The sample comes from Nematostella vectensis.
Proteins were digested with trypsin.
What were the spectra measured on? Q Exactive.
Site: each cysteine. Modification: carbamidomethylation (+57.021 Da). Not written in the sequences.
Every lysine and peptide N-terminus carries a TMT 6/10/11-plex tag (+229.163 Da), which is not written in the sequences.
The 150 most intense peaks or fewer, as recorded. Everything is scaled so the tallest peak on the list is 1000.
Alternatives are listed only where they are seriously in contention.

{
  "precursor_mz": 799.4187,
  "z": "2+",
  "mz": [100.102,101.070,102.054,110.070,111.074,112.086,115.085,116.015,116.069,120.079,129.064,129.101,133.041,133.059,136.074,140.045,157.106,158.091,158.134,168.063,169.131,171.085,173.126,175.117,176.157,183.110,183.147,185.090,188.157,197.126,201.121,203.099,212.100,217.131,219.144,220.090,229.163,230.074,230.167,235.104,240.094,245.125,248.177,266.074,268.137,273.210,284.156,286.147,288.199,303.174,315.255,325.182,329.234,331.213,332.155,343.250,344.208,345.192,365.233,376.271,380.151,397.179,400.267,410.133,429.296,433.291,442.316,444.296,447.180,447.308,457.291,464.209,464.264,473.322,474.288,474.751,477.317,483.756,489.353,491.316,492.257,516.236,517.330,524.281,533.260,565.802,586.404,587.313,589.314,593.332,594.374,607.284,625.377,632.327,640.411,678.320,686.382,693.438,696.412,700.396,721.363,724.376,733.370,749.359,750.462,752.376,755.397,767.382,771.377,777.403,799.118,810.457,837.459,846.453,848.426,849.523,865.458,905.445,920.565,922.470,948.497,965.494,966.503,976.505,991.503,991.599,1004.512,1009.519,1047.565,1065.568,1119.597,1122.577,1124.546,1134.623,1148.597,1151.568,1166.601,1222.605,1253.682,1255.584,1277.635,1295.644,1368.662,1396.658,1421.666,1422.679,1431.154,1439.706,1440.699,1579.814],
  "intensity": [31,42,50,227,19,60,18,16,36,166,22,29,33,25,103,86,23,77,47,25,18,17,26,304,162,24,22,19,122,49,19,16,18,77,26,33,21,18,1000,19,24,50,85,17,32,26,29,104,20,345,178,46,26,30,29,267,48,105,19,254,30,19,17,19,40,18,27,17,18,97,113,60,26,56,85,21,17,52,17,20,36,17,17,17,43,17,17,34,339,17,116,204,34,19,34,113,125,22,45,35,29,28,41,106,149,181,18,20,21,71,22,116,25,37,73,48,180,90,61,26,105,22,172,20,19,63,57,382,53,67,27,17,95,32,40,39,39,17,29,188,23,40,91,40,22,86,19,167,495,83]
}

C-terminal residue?
R (arginine).

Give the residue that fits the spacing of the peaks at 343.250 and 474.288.
Gap 131.038: methionine (M), residue mass 131.040.

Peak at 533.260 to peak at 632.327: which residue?
Between the peaks lies a gap of 99.067, matching valine (V), for which the residue mass is 99.068.

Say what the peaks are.
ion	m/z
y1	175.117
y2	303.174
y4	533.260
y5	632.327
y6	733.370
y7	846.453
y8	1009.519
y9	1124.546
y10	1255.584
b1	343.250
b2	474.288
b3	589.314
b4	752.376
b5	865.458
b6	966.503
b7	1065.568
y1-H2O	157.106
y1-NH3	158.091
y2-NH3	286.147
y4-NH3	516.236
y8-H2O	991.503
b6-H2O	948.497
b7-H2O	1047.565
b8-H2O	1148.597
a1	315.255
a4	724.376
a5	837.459
internal MDY	410.133
immonium Q	101.070
immonium E	102.054
immonium R-NH3	112.086
immonium Y	136.074
whole tag	230.167

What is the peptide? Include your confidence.
LMDYLTVTEQR (confidence 0.99)

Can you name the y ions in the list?
y1, y2, y4, y5, y6, y7, y8, y9 and y10.

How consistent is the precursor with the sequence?
The mass error is -9.7 ppm, as the calculated m/z is 799.4265.